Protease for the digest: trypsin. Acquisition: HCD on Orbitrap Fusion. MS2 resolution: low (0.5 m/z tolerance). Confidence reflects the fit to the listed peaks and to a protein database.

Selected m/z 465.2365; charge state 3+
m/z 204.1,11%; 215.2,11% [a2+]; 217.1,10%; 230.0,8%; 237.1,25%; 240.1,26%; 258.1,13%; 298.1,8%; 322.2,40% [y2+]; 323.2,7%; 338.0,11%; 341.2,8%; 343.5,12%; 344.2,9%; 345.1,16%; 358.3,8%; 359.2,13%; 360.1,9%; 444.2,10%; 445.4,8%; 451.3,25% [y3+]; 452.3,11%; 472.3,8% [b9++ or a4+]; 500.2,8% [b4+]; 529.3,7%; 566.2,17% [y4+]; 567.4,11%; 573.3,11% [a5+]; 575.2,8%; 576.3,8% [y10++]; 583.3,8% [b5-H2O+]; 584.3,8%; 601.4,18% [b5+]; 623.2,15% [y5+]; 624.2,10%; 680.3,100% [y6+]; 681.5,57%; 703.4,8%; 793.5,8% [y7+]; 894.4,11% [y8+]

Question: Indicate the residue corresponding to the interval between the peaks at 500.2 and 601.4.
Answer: Delta = 101.2; match: threonine (T) (residue mass 101.0).

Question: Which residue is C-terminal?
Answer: The residue is arginine (R).

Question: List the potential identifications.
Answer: LEKETIGGDEFR [0.99]

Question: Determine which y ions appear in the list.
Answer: y2, y3, y4, y5, y6, y7, y8 and y10.

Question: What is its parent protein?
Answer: ATP-dependent zinc metalloprotease FTSH 2, chloroplastic (FTSH2, O80860), residues 652 to 663; the same sequence is also encoded elsewhere (other genes: 3).

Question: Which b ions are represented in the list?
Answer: b4 and b5.

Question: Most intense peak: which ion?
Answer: That peak, m/z 680.3, is y6+: the last 6 residues (GGDEFR), charge 1+.